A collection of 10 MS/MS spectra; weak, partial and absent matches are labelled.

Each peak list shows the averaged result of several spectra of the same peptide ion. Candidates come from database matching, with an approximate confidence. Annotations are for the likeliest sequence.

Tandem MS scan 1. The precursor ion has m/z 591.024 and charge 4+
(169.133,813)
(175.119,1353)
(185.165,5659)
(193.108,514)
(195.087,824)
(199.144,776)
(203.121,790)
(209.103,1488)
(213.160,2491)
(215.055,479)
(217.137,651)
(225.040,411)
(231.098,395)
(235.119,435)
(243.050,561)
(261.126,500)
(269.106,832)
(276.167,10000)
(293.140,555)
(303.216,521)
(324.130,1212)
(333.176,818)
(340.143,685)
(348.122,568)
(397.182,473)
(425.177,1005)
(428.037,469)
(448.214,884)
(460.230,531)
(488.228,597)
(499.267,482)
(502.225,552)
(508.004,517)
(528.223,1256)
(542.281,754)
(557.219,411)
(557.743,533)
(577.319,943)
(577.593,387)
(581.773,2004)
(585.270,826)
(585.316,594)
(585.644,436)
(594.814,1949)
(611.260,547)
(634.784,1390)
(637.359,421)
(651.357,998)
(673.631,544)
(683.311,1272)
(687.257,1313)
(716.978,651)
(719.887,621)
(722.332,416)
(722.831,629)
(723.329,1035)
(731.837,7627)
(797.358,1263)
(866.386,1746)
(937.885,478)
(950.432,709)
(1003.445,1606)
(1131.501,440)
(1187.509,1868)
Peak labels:
| m/z | ion |
|---|---|
| 175.119 | y1 |
| 185.165 | a2 |
| 195.087 | internal-HG |
| 209.103 | internal-AH |
| 213.160 | b2 |
| 235.119 | internal-PH |
| 269.106 | internal-HM |
| 276.167 | y2 |
| 293.140 | y5++ |
| 324.130 | internal-DAH |
| 340.143 | internal-AHM |
| 348.122 | internal-MTD |
| 425.177 | internal-TDAH |
| 448.214 | y4 |
| 460.230 | internal-PPHQ |
| 488.228 | y13+++ |
| 502.225 | y9++ |
| 557.743 | y10-NH3++ |
| 577.593 | y15+++ |
| 585.270 | y5 |
| 634.784 | y11++ |
| 683.311 | y12++ |
| 716.978 | y19+++ |
| 722.332 | y6 |
| 722.831 | y13-H2O++ |
| 723.329 | y13-NH3++ |
| 731.837 | y13++ |
| 797.358 | y14++ |
| 866.386 | y8 |
| 1003.445 | y9 |
| 1131.501 | y10 |
Proposed peptide: VLMTDAHMPPHQHGSHHGDTR (near certain)
Formula: C98H149N35O30S2
Intensity explained: 66%
From protein: N-methyl-L-tryptophan oxidase (solA, P40874)
Residues: 28-48

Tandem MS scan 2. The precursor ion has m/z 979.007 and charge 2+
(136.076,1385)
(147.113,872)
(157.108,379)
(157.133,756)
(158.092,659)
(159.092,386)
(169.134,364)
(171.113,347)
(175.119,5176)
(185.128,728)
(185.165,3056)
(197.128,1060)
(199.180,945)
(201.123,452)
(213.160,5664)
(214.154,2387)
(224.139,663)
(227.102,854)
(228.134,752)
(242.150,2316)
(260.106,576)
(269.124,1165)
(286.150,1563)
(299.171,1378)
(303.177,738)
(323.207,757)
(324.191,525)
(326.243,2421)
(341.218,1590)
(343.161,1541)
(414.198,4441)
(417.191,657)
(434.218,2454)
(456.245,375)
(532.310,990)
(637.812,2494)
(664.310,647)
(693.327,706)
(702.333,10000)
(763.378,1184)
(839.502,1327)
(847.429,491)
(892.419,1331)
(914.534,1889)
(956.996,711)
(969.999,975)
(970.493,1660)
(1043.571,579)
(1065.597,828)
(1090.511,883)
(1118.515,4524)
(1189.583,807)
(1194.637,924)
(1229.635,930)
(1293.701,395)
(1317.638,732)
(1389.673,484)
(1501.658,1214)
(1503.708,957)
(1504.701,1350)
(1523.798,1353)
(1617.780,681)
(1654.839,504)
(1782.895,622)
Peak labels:
| m/z | ion |
|---|---|
| 157.108 | y1-H2O |
| 158.092 | y1-NH3 |
| 175.119 | y1 |
| 185.165 | a2 |
| 201.123 | internal-VT |
| 213.160 | b2 |
| 227.102 | internal-PE |
| 260.106 | internal-MQ |
| 286.150 | y2-NH3 |
| 303.177 | y2 |
| 326.243 | b3 |
| 417.191 | y3-NH3 |
| 434.218 | y3 |
| 637.812 | y10++ |
| 664.310 | y5 |
| 693.327 | y11-H2O++ |
| 702.333 | y11++ |
| 763.378 | y6 |
| 839.502 | b7 |
| 892.419 | y7 |
| 969.999 | precursor-H2O++ |
| 970.493 | precursor-NH3++ |
| 1065.597 | b9 |
| 1118.515 | y9 |
| 1194.637 | b10 |
| 1293.701 | b11 |
| 1501.658 | y12-NH3 |
| 1523.798 | b13 |
| 1654.839 | b14 |
| 1782.895 | b15 |
Proposed peptide: VLLIDERPEEVTEMQR (near certain)
Formula: C83H141N23O29S
Intensity explained: 60%
From protein: Transcription termination factor Rho (rho, P0AG30)
Residues: 206-221

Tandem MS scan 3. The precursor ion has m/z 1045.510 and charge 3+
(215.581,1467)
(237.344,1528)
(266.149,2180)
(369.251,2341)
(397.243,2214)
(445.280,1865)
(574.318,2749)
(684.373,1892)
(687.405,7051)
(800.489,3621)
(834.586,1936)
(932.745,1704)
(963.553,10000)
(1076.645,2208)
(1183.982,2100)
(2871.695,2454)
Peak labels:
| m/z | ion |
|---|---|
| 266.149 | b3-H2O |
| 369.251 | a4 |
| 397.243 | b4 |
| 445.280 | y4 |
| 574.318 | y5 |
| 684.373 | b7-H2O |
| 687.405 | y6 |
| 800.489 | y7 |
| 963.553 | y8 |
| 1076.645 | y9 |
Proposed peptide: VSPIGTFQNTDN(deam)GPNEEADALYLIEQLGK (likely) / VSPIGTFQNTDNGPN(deam)EEADALYLIEQLGK (long shot) / VSPIGTFQN(deam)TDNGPNEEADALYLIEQLGK (long shot)
From protein: N-ethylmaleimide reductase (nemA, P77258)
Residues: 235-263

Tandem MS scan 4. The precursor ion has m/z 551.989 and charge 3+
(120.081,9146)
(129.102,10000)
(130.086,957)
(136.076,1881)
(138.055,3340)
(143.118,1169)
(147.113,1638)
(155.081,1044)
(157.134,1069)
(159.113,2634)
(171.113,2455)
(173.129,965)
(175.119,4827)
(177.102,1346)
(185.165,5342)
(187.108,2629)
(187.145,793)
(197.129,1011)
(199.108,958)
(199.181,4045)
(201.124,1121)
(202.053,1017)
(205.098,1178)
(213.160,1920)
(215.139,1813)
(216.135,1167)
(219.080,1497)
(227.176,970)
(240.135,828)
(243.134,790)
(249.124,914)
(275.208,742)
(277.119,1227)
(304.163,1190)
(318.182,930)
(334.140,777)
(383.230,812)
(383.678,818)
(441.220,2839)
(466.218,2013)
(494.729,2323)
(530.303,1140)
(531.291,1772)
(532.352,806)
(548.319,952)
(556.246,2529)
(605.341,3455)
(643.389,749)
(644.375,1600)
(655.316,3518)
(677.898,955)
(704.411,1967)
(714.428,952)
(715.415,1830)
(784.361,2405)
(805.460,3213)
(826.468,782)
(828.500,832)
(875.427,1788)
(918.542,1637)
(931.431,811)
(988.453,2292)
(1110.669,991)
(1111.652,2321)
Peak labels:
| m/z | ion |
|---|---|
| 175.119 | y1 |
| 185.165 | a2 |
| 213.160 | b2 |
| 531.291 | y4 |
| 644.375 | y5 |
| 715.415 | y6 |
| 826.468 | b8 |
| 828.500 | y7 |
| 1111.652 | y10 |
Proposed peptide: VLDSKPSVLALN(deam)IQR (very likely)
Formula: C73H128N20O23
Intensity explained: 17%
From protein: Periplasmic serine endoprotease DegP (degP, P0C0V0)
Residues: 450-464

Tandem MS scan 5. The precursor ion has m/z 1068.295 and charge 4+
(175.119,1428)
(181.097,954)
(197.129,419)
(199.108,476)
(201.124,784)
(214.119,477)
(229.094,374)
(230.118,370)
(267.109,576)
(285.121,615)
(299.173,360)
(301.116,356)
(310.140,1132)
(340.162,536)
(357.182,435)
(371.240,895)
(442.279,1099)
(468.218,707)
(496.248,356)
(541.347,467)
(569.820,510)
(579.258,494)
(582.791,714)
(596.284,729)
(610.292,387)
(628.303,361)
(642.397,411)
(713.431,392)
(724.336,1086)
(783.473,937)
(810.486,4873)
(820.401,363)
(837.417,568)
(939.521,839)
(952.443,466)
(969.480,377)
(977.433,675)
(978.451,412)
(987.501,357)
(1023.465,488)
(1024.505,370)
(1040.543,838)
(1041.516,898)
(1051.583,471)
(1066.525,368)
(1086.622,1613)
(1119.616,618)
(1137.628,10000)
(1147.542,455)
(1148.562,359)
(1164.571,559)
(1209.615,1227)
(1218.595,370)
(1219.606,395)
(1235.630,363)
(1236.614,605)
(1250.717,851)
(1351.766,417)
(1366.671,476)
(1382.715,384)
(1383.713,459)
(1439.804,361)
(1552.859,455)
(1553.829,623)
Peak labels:
| m/z | ion |
|---|---|
| 175.119 | y1 |
| 181.097 | internal-PT-H2O |
| 197.129 | internal-PV |
| 199.108 | internal-PT |
| 201.124 | a2 |
| 214.119 | internal-NV |
| 229.094 | internal-NN |
| 230.118 | internal-TQ |
| 299.173 | internal-NAL |
| 301.116 | internal-QGD |
| 357.182 | internal-EVQ |
| 371.240 | y3 |
| 442.279 | y4 |
| 496.248 | b5-NH3 |
| 541.347 | y5 |
| 610.292 | b6-H2O |
| 628.303 | b6 |
| 642.397 | y6 |
| 713.431 | y7 |
| 810.486 | y8 |
| 837.417 | b8-H2O |
| 939.521 | y9 |
| 952.443 | b9-NH3 |
| 969.480 | b9 |
| 1023.465 | b10-NH3 |
| 1119.616 | y11-H2O |
| 1137.628 | y11 |
| 1236.614 | b12-H2O |
| 1250.717 | y12 |
| 1351.766 | y13 |
| 1382.715 | b13 |
| 1383.713 | b13 M+1 |
| 1553.829 | y15 |
Proposed peptide: VEVQGDLNNALTQPQN(deam)QQQLNNVAVN(deam)STLPTEPATVAPVR (long shot) / VEVQGDLNNALTQPQNQQQLNN(deam)VAVN(deam)STLPTEPATVAPVR (long shot) / VEVQGDLNNALTQPQNQQQLN(deam)NVAVN(deam)STLPTEPATVAPVR (long shot) / VEVQGDLNNALTQPQN(deam)QQQLNN(deam)VAVNSTLPTEPATVAPVR (long shot)

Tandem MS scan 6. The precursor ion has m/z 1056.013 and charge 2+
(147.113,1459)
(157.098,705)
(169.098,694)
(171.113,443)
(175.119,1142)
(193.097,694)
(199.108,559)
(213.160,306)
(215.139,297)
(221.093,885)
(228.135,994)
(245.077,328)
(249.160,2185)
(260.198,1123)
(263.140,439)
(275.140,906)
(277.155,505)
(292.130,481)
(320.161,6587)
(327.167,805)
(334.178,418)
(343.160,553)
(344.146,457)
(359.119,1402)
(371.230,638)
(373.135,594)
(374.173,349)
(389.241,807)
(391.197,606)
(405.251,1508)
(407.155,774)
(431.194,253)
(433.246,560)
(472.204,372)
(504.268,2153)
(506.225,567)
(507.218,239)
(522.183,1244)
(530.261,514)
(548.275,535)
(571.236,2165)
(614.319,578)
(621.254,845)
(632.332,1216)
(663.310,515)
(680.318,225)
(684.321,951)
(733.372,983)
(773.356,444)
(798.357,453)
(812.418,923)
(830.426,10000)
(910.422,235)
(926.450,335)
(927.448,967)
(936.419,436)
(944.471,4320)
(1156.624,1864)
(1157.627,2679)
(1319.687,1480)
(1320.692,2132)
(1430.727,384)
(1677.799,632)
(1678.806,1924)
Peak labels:
| m/z | ion |
|---|---|
| 147.113 | y1 |
| 157.098 | b2 |
| 171.113 | internal-PT-CO |
| 193.097 | internal-GY-CO |
| 199.108 | internal-PT |
| 213.160 | internal-VL |
| 221.093 | internal-GY |
| 245.077 | internal-DE |
| 249.160 | internal-YI-CO |
| 260.198 | y2 |
| 263.140 | internal-YV |
| 277.155 | internal-YI |
| 292.130 | internal-QY |
| 320.161 | b3 |
| 327.167 | internal-PTQ |
| 334.178 | internal-GYI |
| 344.146 | internal-IN(deam)D |
| 359.119 | internal-N(deam)DQ |
| 371.230 | y3-H2O |
| 373.135 | internal-QDE |
| 389.241 | y3 |
| 391.197 | internal-QYV |
| 405.251 | a4 |
| 407.155 | internal-DQY |
| 433.246 | b4 |
| 472.204 | internal-IN(deam)DQ |
| 504.268 | y4 |
| 506.225 | internal-DQYV |
| 507.218 | internal-YIN(deam)D |
| 522.183 | internal-N(deam)DQY |
| 530.261 | b5-H2O |
| 548.275 | b5 |
| 571.236 | internal-PTQDE |
| 614.319 | y5-H2O |
| 632.332 | y5 |
| 663.310 | b6 |
| 684.321 | internal-PTQDEL |
| 733.372 | y6 |
| 773.356 | b7-H2O |
| 812.418 | y7-H2O |
| 830.426 | y7 |
| 927.448 | y8-H2O |
| 936.419 | b8-H2O |
| 1430.727 | y12-H2O |
| 1678.806 | y14 |
Proposed peptide: VGYIN(deam)DQYVLN(deam)PTQDELK (very likely) / VGYIN(deam)DQ(deam)YVLNPTQDELK (long shot)
Formula: C94H143N21O34
Intensity explained: 72%
From protein: Polyribonucleotide nucleotidyltransferase (pnp, P05055)
Residues: 154-171

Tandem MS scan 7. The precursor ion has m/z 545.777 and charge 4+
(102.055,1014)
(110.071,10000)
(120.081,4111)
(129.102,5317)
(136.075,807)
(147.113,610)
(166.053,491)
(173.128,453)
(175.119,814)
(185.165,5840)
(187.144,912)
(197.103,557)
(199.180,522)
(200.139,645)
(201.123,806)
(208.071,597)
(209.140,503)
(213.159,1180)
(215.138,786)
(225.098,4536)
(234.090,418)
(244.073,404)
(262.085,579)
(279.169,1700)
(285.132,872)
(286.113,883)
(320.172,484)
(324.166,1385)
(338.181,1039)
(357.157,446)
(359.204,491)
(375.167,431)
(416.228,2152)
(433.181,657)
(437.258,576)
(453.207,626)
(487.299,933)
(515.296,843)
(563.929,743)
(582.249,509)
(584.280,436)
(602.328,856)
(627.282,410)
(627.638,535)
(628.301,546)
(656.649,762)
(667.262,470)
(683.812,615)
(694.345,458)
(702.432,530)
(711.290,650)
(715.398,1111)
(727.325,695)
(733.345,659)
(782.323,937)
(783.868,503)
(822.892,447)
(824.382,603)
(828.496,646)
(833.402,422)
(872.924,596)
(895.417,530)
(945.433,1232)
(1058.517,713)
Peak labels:
| m/z | ion |
|---|---|
| 102.055 | imm. E |
| 110.071 | imm. H |
| 120.081 | imm. F |
| 173.128 | internal-IS-CO |
| 185.165 | a2 |
| 197.103 | internal-SH-CO |
| 200.139 | internal-AK |
| 201.123 | internal-IS |
| 213.159 | b2 |
| 225.098 | internal-SH |
| 279.169 | y2 |
| 285.132 | internal-HF |
| 320.172 | internal-ISH-H2O |
| 324.166 | internal-SHV |
| 338.181 | internal-ISH |
| 416.228 | y3 |
| 453.207 | internal-SHVE |
| 515.296 | y4 |
| 627.638 | y16+++ |
| 656.649 | y17+++ |
| 694.345 | y18+++ |
| 822.892 | y14++ |
| 833.402 | b15++ |
| 945.433 | y8 |
| 1058.517 | y9 |
Proposed peptide: VISHVEEEAKIDDAEVHFL (near certain)
Formula: C97H150N24O33
Intensity explained: 59%
From protein: Universal stress protein F (uspF, P37903)
Residues: 20-38

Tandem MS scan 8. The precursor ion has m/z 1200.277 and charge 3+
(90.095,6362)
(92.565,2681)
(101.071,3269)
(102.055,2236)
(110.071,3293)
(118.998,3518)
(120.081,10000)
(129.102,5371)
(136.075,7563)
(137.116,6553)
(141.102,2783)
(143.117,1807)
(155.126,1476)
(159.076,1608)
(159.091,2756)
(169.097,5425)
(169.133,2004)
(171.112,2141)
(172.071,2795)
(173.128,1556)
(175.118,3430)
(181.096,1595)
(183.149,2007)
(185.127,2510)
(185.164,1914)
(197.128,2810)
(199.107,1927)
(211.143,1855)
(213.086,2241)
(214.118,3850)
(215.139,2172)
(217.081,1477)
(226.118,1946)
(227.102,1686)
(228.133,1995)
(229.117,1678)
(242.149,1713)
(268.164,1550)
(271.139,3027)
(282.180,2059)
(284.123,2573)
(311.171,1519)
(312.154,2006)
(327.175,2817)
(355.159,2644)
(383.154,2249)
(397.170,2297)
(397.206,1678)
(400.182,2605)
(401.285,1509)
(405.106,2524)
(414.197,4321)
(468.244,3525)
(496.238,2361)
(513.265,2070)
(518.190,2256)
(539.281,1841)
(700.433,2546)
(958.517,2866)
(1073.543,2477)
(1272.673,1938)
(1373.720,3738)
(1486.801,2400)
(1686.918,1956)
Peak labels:
| m/z | ion |
|---|---|
| 101.071 | imm. Q |
| 102.055 | imm. E |
| 175.118 | y1 |
| 214.118 | b2 |
| 271.139 | b3 |
| 383.154 | b4-NH3 |
| 400.182 | b4 |
| 401.285 | y3 |
| 405.106 | internal-DACD |
| 414.197 | internal-NGEL |
| 496.238 | b5-NH3 |
| 513.265 | b5 |
| 700.433 | y6 |
| 958.517 | y8 |
| 1073.543 | y9 |
| 1272.673 | y11 |
| 1373.720 | y12 |
| 1486.801 | y13 |
| 1686.918 | y15 |
Proposed peptide: VNGELVDACDLIENDAQLSIITAKDEEGLEIIR (very likely)
Formula: C153H256N40O57S
Intensity explained: 29%
From protein: Threonine--tRNA ligase (thrS, P0A8M3)
Residues: 40-72

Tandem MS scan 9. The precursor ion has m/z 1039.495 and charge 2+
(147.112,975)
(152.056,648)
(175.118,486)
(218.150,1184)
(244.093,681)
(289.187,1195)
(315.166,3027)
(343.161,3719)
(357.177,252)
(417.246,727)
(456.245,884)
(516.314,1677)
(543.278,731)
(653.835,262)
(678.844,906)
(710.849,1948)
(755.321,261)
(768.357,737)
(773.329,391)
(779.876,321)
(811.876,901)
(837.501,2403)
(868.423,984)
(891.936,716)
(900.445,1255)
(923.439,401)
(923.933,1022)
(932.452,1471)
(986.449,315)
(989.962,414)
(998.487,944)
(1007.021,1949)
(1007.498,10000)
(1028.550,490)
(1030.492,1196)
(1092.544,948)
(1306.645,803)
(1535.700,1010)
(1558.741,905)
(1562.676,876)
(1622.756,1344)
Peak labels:
| m/z | ion |
|---|---|
| 147.112 | y1 |
| 218.150 | y2 |
| 244.093 | internal-DQ |
| 289.187 | y3 |
| 315.166 | a3 |
| 343.161 | b3 |
| 357.177 | internal-DQL |
| 417.246 | y4 |
| 456.245 | b4 |
| 516.314 | y5 |
| 543.278 | b5 |
| 755.321 | b7-NH3 |
| 768.357 | y14++ |
| 773.329 | b14-NH3++ |
| 779.876 | y15-CH4SO++ |
| 811.876 | y15++ |
| 868.423 | y16++ |
| 900.445 | y17-CH4SO++ |
| 923.439 | y17-H2O++ |
| 923.933 | y17-NH3++ |
| 932.452 | y17++ |
| 986.449 | b9 |
| 989.962 | y18++ |
| 1007.498 | precursor-CH4SO++ |
| 1028.550 | y10-CH4SO |
| 1030.492 | precursor-H2O++ |
| 1092.544 | y10 |
| 1306.645 | y12 |
| 1535.700 | y14 |
| 1558.741 | y15-CH4SO |
| 1562.676 | b14 |
| 1622.756 | y15 |
Proposed peptide: VDQLSNDVN(deam)AM(ox)RSDVQAAK (very likely) / VDQLSN(deam)DVNAM(ox)RSDVQAAK (long shot)
Formula: C83H140N26O34S
Intensity explained: 80%
From protein: Major outer membrane lipoprotein Lpp (lpp, P69776)
Residues: 41-59

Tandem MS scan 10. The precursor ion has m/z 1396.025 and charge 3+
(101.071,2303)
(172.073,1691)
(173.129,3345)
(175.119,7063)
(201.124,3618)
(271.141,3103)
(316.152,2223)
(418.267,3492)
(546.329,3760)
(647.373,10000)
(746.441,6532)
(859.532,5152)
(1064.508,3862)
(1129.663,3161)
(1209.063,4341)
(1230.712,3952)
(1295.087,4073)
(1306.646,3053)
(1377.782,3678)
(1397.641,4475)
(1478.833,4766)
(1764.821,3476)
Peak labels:
| m/z | ion |
|---|---|
| 101.071 | imm. Q |
| 172.073 | internal-GN |
| 173.129 | a2 |
| 201.124 | b2 |
| 271.141 | internal-GNV |
| 316.152 | internal-SLD |
| 418.267 | y4 |
| 546.329 | y5 |
| 647.373 | y6 |
| 746.441 | y7 |
| 859.532 | y8 |
| 1064.508 | b10 |
| 1129.663 | y11 |
| 1230.712 | y12 |
| 1306.646 | b12 |
| 1377.782 | y13 |
| 1478.833 | y14 |
| 1764.821 | b16 |
Proposed peptide: VTGDTDQPIHIESDQQSLDMQGNVVTFTGNVIVTQGTIK (very likely)
Formula: C178H289N49O65S
Intensity explained: 78%
From protein: Lipopolysaccharide export system protein LptA (lptA, P0ADV1)
Residues: 28-66

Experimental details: Taxonomy: Escherichia coli. Fragmentation used: HCD.